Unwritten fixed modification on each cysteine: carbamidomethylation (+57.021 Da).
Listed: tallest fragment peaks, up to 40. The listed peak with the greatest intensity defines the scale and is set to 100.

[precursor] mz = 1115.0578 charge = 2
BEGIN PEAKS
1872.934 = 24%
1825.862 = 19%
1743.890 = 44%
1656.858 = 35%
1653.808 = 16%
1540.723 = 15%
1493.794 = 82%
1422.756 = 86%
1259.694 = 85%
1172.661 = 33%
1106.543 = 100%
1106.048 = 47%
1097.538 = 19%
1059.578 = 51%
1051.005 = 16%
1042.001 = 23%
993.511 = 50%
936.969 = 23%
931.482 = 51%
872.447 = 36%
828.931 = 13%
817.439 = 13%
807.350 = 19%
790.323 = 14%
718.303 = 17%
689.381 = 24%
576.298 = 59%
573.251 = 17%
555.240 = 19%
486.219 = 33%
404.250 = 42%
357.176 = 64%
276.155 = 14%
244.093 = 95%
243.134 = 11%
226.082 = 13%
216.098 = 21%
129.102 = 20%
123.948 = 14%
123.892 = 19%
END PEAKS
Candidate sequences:
  NELESYAYSLKNQIGDKEK (99%)
PTMs: none; Formula: C97H153N25O35; Taxon: Homo sapiens; Stretches of unproven order: N1-E2, G15-D16
Annotation: 129.102 -> y1-H2O; 216.098 -> a2; 226.082 -> b2-H2O; 243.134 -> internal EL; 244.093 -> b2; 276.155 -> y2; 357.176 -> b3; 404.250 -> y3; 486.219 -> b4; 555.240 -> b5-H2O; 573.251 -> b5; 576.298 -> y5; 689.381 -> y6; 718.303 -> b6-H2O; 790.323 -> b7-NH3; 807.350 -> b7; 817.439 -> y7; 828.931 -> y14++; 872.447 -> y15++; 931.482 -> y8; 936.969 -> y16++; 993.511 -> y17++; 1042.001 -> b18++; 1059.578 -> y9; 1106.048 -> prec-H2O++; 1106.543 -> prec-NH3++; 1172.661 -> y10; 1259.694 -> y11; 1422.756 -> y12; 1493.794 -> y13; 1540.723 -> b13; 1653.808 -> b14; 1656.858 -> y14; 1743.890 -> y15; 1825.862 -> b16; 1872.934 -> y16

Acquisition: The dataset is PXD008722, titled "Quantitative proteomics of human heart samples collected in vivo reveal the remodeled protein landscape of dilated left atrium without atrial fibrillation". Organism of origin: Homo sapiens. The sample: material: right atrium biopsy; clinical group: mitral valve regurgitation; fraction: 6. Proteolysis was carried out with trypsin. Tandem mass spectra were obtained on Q Exactive by means of HCD fragmentation.